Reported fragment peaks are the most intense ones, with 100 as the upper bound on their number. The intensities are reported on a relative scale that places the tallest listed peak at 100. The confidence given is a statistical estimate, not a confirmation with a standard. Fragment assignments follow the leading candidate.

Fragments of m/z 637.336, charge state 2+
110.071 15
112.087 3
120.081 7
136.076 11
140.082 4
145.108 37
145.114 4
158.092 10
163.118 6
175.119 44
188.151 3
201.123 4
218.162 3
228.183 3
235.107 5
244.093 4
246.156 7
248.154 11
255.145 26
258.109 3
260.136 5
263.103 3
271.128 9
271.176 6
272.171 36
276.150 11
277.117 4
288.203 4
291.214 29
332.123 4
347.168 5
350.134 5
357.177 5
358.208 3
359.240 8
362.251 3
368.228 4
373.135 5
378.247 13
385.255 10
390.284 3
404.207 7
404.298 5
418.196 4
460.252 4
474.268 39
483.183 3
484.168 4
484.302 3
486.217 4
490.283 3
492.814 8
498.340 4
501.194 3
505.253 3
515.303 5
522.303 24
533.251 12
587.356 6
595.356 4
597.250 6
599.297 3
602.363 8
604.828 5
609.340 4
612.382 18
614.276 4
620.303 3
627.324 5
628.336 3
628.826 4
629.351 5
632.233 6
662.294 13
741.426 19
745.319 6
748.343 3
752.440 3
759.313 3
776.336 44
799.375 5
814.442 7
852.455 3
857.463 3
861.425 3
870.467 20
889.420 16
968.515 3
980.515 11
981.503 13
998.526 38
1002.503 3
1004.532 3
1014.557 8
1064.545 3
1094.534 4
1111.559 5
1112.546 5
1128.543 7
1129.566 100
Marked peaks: [(175.119, "y1 +R"), (272.171, "y2 +P"), (385.255, "y3 +I"), (498.340, "y4 +I"), (612.382, "y5 +N"), (741.426, "y6 +E"), (870.467, "y7 +E"), (998.526, "y8 +Q"), (276.150, "b1 +(itraq4)-M"), (404.207, "b2 +Q"), (533.251, "b3 +E"), (662.294, "b4 +E"), (776.336, "b5 +N"), (889.420, "b6 +I"), (1002.503, "b7 +I"), (158.092, "y1-NH3"), (255.145, "y2-NH3"), (368.228, "y3-NH3"), (595.356, "y5-NH3"), (852.455, "y7-H2O"), (980.515, "y8-H2O"), (981.503, "y8-NH3"), (759.313, "b5-NH3"), (248.154, "a1"), (505.253, "a3"), (748.343, "a5"), (861.425, "a6"), (628.336, "precursor-H2O++"), (628.826, "precursor-NH3++"), (244.093, "int(EN)"), (258.109, "int(QE)"), (357.177, "int(ENI)"), (373.135, "int(EEN)"), (486.217, "int(EENI)"), (501.194, "int(QEEN)"), (112.087, "imm(R-NH3)"), (145.108, "whole tag")]
Matches:
1) (itraq4)-MQEENIIPR (99%)
From protein: Leucine-rich PPR motif-containing protein, mitochondrial (Lrpprc, Q6PB66) | Residues: 980-988 | Neutral mass: 1272.657 Da

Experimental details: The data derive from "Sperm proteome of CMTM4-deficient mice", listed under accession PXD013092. Origin (species): Mus musculus. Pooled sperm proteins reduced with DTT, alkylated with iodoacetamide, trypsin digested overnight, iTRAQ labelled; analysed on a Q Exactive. Sample details: material: sperm; itraq mix: Cmtm4 knockout and wild type. For digestion, trypsin was used. Analysis was carried out on Q Exactive.